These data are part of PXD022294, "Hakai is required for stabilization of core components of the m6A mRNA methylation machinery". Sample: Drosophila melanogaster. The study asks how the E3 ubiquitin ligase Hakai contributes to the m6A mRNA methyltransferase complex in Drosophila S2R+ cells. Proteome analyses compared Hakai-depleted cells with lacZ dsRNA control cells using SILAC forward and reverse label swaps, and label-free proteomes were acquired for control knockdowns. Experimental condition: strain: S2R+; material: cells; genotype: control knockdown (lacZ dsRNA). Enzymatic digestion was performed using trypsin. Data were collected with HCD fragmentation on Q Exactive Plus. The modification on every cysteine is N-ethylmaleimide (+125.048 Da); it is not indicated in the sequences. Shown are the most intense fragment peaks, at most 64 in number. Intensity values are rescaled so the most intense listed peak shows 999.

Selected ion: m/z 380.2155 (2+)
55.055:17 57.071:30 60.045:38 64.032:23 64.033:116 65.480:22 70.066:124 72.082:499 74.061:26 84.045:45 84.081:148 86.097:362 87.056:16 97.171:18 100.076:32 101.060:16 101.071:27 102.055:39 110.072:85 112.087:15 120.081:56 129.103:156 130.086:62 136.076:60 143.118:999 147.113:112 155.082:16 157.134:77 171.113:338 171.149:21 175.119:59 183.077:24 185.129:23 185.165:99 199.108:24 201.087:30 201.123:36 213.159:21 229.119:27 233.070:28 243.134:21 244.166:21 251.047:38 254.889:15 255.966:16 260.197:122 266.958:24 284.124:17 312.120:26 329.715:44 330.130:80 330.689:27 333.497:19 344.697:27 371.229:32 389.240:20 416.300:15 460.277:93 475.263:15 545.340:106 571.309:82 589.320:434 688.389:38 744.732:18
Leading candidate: AVEAELK
P(correct): 0.50
Alternative assignments: AVEAEIK (confidence 0.50)
Observed mass: 758.416 Da
Ions assigned under the best match: {"72.082": "imm. V", "84.045": "imm. E-H2O", "84.081": "imm. K-NH3", "86.097": "imm. L/I", "102.055": "imm. E", "129.103": "y1-H2O+", "130.086": "y1-NH3+", "143.118": "a2+", "147.113": "y1+", "171.113": "b2+", "183.077": "internal EA-H2O", "201.087": "internal EA", "201.123": "internal VE-CO", "229.119": "internal VE", "243.134": "internal EL", "260.197": "y2+", "312.120": "internal EAE-H2O", "330.130": "internal EAE", "344.697": "y6++", "371.229": "y3-H2O+", "389.240": "y3+", "460.277": "y4+", "571.309": "y5-H2O+", "589.320": "y5+", "688.389": "y6+"}